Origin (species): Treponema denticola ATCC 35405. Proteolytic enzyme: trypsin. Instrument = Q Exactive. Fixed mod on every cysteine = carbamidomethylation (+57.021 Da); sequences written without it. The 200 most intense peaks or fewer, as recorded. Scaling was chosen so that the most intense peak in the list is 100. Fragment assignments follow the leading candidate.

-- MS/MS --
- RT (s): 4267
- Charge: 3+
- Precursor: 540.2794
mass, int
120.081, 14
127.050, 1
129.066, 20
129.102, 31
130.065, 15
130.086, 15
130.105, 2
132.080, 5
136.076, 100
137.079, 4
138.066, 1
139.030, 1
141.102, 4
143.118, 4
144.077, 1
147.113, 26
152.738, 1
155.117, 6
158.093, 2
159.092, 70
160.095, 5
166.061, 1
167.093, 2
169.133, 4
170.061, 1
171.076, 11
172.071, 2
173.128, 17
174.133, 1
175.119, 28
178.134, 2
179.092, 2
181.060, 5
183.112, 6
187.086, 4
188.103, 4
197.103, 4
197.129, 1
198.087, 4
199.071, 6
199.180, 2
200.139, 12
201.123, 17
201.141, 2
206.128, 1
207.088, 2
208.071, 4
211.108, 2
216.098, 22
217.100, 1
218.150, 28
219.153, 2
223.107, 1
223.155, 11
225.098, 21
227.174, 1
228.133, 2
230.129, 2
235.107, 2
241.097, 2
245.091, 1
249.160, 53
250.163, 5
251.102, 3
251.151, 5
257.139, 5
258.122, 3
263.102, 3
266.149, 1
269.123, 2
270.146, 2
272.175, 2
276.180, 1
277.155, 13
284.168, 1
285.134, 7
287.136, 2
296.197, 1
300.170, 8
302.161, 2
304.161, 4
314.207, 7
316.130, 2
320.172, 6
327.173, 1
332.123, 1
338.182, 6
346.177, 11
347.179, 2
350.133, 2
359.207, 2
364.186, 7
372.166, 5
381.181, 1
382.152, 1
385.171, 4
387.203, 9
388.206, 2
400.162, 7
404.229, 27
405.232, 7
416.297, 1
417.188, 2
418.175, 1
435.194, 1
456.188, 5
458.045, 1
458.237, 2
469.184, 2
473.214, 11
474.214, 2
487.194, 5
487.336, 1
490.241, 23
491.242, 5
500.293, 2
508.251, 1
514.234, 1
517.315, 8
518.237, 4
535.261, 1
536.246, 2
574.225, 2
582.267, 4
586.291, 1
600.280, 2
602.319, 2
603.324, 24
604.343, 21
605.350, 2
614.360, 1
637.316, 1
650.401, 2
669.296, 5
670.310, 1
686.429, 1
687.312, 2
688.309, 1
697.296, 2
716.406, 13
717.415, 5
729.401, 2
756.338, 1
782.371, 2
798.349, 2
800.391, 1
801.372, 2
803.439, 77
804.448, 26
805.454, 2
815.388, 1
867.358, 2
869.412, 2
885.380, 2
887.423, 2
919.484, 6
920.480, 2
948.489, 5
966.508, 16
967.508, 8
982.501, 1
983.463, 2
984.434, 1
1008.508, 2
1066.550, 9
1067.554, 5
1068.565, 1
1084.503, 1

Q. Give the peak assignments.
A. y1+ 147.113; y2+ 218.150; y3+ 404.229; y4+ 517.315; y5+ 604.343; y8+ 919.484; y9+ 1066.550; y10++ 602.319; b2+ 216.098; b9++ 508.251; y1-H2O+ 129.102; y1-NH3+ 130.086; y2-H2O+ 200.139; y2-NH3+ 201.123; y3-NH3+ 387.203; y4-NH3+ 500.293; y11-NH3++ 637.316; b2-H2O+ 198.087; b2-NH3+ 199.071; b5-H2O+ 535.261; b5-NH3+ 536.246; b7-NH3+ 798.349; b8-NH3+ 885.380; b10-H2O+ 1084.503; a2+ 188.103; int. LSL-H2O 296.197; int. LSL 314.207; int. LSH-H2O 320.172; int. FDS-H2O 332.123; int. LSH 338.182; int. FDS 350.133; int. SHF 372.166; int. HFD 400.162; int. SLWA 458.237; int. SHFD 487.194; immonium F 120.081; immonium W 159.092; y1-H2O+ isotope 130.105; immonium W isotope 160.095; y2-H2O+ isotope 201.141; b2+ isotope 217.100; y2+ isotope 219.153; y3-NH3+ isotope 388.206; y3+ isotope 405.232; y5+ isotope 605.350; y8+ isotope 920.480; y9+ isotope 1067.554; y9+ 2nd isotope 1068.565

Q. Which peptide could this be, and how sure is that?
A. TNLSHFDSLSLWAK - 99%

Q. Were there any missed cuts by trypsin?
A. Zero missed sites.

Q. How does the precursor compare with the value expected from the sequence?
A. The theoretical value, m/z 540.2790, yields a relative error of +0.8 ppm.

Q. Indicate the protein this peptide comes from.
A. Uncharacterized protein (TDE_1327, Q73N29), residues 40 to 53.